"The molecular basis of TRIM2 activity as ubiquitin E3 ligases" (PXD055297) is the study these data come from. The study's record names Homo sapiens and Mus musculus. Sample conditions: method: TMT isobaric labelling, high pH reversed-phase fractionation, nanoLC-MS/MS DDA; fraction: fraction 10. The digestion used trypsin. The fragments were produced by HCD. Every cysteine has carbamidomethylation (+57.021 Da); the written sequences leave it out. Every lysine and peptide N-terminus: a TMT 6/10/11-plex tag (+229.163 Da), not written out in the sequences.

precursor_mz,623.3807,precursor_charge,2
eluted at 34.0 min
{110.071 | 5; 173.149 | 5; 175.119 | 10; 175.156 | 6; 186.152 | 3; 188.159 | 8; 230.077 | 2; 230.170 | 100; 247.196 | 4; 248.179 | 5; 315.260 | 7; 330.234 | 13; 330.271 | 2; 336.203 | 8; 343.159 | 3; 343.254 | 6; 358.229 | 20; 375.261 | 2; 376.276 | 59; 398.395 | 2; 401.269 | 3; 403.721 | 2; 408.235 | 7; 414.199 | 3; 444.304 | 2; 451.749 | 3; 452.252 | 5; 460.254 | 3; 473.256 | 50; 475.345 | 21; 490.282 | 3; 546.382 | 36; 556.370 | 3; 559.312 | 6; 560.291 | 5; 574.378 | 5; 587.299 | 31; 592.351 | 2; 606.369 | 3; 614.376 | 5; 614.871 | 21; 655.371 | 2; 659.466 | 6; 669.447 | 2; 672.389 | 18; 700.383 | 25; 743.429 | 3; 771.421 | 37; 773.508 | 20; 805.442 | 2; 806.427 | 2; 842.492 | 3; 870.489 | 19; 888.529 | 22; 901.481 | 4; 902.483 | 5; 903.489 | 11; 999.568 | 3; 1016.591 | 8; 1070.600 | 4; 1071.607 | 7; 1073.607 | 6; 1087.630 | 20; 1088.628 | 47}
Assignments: y_1 (376.28); y_2 (475.35); y_3 (546.38); y_4 (659.47); y_4++ (330.23); y_5 (773.51); y_6 (888.53); b_1 (358.23); b_2 (473.26); b_3 (587.30); b_4 (700.38); b_5 (771.42); b_6 (870.49); a_4 (672.39); a_5 (743.43); a_6 (842.49); p-H2O++ (614.38); p-NH3++ (614.87); internal DN (230.08); internal DNI (343.16); internal DNIA (414.20); whole tag (230.17)
Best hit: QDNIAVK (very strong, 99%)
Chemical formula: C49[13C]8H98N12[15N]2O16; Monoisotopic mass: 1244.7494 Da; Residues the ladder does not order: none